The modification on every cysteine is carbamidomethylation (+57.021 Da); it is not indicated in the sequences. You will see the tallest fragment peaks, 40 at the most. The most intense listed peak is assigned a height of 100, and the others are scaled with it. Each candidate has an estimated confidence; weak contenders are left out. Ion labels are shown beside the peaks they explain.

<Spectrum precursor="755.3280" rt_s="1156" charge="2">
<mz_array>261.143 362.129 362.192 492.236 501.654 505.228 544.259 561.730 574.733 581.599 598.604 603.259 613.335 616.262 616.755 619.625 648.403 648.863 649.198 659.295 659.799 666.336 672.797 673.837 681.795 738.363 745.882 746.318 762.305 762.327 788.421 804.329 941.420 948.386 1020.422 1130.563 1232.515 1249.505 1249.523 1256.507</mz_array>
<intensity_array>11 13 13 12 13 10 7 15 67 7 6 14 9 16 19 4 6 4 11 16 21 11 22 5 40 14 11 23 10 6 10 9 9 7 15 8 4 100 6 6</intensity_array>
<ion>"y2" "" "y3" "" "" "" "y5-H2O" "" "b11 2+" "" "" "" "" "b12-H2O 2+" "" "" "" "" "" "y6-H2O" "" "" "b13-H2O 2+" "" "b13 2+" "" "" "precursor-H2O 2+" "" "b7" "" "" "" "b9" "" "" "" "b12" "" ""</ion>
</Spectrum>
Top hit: SGHDLHDADAETIE - 55%

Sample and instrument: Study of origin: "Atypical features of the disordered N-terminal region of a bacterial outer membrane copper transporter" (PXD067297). Species sampled: Caulobacter vibrioides NA1000. Proteins were digested with trypsin. The data come from timsTOF Pro.